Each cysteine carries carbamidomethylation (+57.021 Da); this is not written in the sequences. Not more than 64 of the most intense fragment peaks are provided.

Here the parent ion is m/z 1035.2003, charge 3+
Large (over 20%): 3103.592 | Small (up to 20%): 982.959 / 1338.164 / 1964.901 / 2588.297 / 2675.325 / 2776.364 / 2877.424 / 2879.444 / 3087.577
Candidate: IITTSGGGALVCHTQEDKDKAVFLSTQAR (60%)
Peak identities: 1338.16 = y25(2+), 2588.30 = y24, 2675.33 = y25, 2776.36 = y26, 2877.42 = y27, 3103.59 = parent

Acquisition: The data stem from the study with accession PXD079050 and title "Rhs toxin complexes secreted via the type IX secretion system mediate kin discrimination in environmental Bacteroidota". The biological source of the sample is Chryseobacterium nematophagum. Conditions of this sample: material: culture supernatant (secreted proteins); genotype: wild type; time: overnight culture; extract: TCA precipitation. The sample was digested using trypsin. The instrument used was timsTOF HT.